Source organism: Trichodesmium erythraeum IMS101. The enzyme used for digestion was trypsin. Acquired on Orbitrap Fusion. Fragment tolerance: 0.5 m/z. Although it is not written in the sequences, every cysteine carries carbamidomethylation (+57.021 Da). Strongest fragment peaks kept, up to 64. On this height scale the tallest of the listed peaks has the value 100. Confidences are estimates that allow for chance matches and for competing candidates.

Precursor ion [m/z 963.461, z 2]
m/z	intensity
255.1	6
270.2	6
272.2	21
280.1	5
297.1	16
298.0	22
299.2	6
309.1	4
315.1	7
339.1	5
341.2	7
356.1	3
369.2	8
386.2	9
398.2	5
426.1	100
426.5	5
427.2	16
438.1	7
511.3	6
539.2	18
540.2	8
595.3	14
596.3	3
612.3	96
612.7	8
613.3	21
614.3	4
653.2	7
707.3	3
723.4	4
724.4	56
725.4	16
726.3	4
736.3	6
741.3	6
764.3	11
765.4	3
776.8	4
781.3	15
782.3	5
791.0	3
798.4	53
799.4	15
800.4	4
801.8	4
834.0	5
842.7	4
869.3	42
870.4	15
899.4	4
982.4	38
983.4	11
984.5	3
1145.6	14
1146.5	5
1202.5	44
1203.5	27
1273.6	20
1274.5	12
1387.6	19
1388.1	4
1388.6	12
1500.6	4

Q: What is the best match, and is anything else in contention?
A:
1. [-17.0265]-QWQINAGYLAGEPENPR, probability 0.99

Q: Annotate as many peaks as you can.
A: 255.1 y2-NH3, 270.2 a2, 272.2 y2, 280.1 b2-H2O, 298.0 b2, 369.2 y3-NH3, 386.2 y3, 398.2 a3, 426.1 b3, 511.3 a4, 539.2 b4, 540.2 b4 iso1, 595.3 y5-NH3, 596.3 y5-NH3 iso1, 612.3 y5, 653.2 b5, 707.3 b6-NH3, 723.4 y6-H2O, 724.4 b6, 725.4 b6 iso1, 741.3 y6, 764.3 b7-NH3, 765.4 b7-NH3 iso1, 781.3 b7, 782.3 b7 iso1, 798.4 y7, 799.4 y7 iso1, 869.3 y8, 870.4 y8 iso1, 982.4 y9, 983.4 y9 iso1, 1145.6 y10, 1146.5 y10 iso1, 1202.5 y11, 1203.5 y11 iso1, 1273.6 y12, 1274.5 y12 iso1, 1387.6 y13, 1500.6 y14